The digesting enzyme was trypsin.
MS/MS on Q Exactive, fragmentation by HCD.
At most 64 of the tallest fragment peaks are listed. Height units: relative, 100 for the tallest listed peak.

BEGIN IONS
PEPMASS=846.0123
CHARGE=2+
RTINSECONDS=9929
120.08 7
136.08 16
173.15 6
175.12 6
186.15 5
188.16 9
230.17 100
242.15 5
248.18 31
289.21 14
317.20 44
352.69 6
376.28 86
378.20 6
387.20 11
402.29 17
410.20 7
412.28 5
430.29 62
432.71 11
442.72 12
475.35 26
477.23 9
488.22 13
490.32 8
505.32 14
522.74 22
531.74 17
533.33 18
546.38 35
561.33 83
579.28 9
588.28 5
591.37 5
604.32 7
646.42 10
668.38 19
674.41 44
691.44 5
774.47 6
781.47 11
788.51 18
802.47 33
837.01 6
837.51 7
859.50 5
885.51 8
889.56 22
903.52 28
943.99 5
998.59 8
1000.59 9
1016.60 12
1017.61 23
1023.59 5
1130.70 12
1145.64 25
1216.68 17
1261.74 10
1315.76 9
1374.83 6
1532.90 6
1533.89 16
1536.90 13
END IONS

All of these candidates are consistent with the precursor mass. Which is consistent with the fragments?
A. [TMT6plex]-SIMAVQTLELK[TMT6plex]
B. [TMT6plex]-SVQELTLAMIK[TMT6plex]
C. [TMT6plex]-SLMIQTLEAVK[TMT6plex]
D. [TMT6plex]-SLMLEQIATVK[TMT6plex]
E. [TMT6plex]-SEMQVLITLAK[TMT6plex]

Option C.

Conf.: 99%
Interpreted peaks:
230.17	intact tag
242.15	int IQ
289.21	a1
317.20	b1
376.28	y1
402.29	a2
412.28	b2-H2O
430.29	b2
475.35	y2
533.33	a3
546.38	y3
561.33	b3
646.42	a4
674.41	b4
774.47	a5
788.51	y5
802.47	b5
837.01	precursor-H2O^2+
837.51	precursor-NH3^2+
885.51	b6-H2O
889.56	y6
903.52	b6
998.59	b7-H2O
1000.59	y7-NH3
1016.60	b7
1017.61	y7
1130.70	y8
1145.64	b8
1216.68	b9
1261.74	y9
1315.76	b10
1374.83	y10